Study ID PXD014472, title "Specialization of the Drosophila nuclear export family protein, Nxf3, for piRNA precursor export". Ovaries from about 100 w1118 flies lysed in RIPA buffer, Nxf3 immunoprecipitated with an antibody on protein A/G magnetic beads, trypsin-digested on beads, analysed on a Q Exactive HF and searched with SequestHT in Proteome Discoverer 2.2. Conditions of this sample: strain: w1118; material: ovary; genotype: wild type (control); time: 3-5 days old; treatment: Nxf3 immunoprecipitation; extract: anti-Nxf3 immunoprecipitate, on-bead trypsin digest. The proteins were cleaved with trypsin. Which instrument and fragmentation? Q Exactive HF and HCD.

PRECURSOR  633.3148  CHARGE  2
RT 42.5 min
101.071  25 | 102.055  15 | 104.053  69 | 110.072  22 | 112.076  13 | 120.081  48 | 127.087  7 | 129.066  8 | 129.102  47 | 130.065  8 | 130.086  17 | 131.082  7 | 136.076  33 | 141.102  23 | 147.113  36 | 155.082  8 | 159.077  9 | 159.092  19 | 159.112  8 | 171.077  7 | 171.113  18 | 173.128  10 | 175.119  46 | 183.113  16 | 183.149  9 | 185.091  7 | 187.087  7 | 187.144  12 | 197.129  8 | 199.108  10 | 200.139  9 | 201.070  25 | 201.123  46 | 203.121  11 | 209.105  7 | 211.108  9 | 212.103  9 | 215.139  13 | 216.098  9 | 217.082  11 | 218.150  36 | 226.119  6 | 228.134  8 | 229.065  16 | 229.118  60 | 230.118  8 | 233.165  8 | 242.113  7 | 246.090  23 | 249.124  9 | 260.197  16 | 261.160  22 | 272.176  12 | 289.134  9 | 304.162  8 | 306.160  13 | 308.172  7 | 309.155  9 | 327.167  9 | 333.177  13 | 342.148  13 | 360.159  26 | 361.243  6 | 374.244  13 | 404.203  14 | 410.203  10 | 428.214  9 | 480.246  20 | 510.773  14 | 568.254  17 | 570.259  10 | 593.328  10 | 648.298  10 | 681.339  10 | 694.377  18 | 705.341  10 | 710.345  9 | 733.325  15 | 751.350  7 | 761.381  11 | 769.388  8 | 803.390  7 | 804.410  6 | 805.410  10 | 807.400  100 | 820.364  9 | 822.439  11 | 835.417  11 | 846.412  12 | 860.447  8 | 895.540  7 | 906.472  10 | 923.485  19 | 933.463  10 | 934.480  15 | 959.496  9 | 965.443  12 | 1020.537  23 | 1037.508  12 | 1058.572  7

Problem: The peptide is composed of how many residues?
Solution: Number of residues: 11.

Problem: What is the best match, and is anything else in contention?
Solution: MNPTQTIFDAK - 0.99

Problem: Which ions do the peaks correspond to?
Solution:
m/z 104.05: immonium M
m/z 120.08: immonium F
m/z 129.10: y1-H2O
m/z 201.12: y2-NH3
m/z 147.11: y1
m/z 218.15: y2
m/z 101.07: immonium Q
m/z 1020.54: y9
m/z 246.09: b2
m/z 480.25: y4
m/z 923.49: y8
m/z 694.38: y6
m/z 130.09: y1-NH3
m/z 229.07: b2-NH3
m/z 510.77: y9++
m/z 333.18: y3
m/z 822.44: y7
m/z 805.41: y7-NH3
m/z 593.33: y5
m/z 200.14: y2-H2O
m/z 327.17: internal PTQ
m/z 309.16: internal PTQ-H2O
m/z 428.21: internal PTQT

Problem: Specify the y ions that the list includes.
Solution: y1, y2, y3, y4, y5, y6, y7, y8 and y9.

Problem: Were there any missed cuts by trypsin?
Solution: No missed cleavages.

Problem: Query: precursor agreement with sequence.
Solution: The calculated m/z is 633.3134, so the error is +2.3 ppm.